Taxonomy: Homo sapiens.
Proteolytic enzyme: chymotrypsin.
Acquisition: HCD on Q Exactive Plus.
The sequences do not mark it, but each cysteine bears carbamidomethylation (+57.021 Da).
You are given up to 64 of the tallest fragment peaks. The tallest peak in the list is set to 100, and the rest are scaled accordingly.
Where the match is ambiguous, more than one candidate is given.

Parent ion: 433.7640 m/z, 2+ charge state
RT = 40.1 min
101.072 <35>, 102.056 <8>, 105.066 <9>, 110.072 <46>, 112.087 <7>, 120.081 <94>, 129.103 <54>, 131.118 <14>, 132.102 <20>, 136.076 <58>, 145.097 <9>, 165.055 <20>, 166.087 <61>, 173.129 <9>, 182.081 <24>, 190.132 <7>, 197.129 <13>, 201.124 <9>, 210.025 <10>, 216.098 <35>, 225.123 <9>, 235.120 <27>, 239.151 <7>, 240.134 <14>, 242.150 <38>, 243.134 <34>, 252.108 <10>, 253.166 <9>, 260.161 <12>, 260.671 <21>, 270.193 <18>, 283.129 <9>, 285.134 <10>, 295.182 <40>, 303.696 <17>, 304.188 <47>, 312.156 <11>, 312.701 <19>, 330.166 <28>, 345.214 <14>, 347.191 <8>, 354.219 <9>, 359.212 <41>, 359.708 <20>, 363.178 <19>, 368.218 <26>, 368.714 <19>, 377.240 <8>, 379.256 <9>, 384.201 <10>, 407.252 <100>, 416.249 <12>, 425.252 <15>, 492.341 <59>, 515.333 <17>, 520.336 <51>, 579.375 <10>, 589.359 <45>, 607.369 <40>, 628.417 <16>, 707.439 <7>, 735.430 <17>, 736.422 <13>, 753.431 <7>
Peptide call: RLHISQL
Confidence: 95%
Mods: none | Elemental formula: C38H67N13O10 | Theoretical neutral mass: 865.5134 Da | Intensity explained: 56% | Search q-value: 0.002 | Observed mass: 865.513 Da | Specificity: one end was not made by the enzyme | Residues the ladder does not order: R1-L2
Ions assigned:
101.072 <35> Imm-Q, 102.056 <8> none, 105.066 <9> none, 110.072 <46> Imm-H, 112.087 <7> Imm-R-NH3, 120.081 <94> none, 129.103 <54> none, 131.118 <14> none, 132.102 <20> y1, 136.076 <58> none, 145.097 <9> none, 165.055 <20> none, 166.087 <61> none, 173.129 <9> int IS-CO, 182.081 <24> none, 190.132 <7> none, 197.129 <13> none, 201.124 <9> int IS, 210.025 <10> none, 216.098 <35> int SQ, 225.123 <9> none, 235.120 <27> none, 239.151 <7> none, 240.134 <14> none, 242.150 <38> y2-H2O, 243.134 <34> y2-NH3, 252.108 <10> none, 253.166 <9> b2-NH3, 260.161 <12> y2, 260.671 <21> b4(2+), 270.193 <18> b2, 283.129 <9> none, 285.134 <10> none, 295.182 <40> b5-H2O(2+), 303.696 <17> none, 304.188 <47> b5(2+), 312.156 <11> none, 312.701 <19> none, 330.166 <28> y3-NH3, 345.214 <14> none, 347.191 <8> y3, 354.219 <9> none, 359.212 <41> b6-H2O(2+), 359.708 <20> b6-NH3(2+), 363.178 <19> none, 368.218 <26> b6(2+), 368.714 <19> none, 377.240 <8> none, 379.256 <9> a3, 384.201 <10> none, 407.252 <100> b3, 416.249 <12> none, 425.252 <15> p-NH3(2+), 492.341 <59> a4, 515.333 <17> none, 520.336 <51> b4, 579.375 <10> a5, 589.359 <45> b5-H2O, 607.369 <40> b5, 628.417 <16> none, 707.439 <7> none, 735.430 <17> b6, 736.422 <13> none, 753.431 <7> none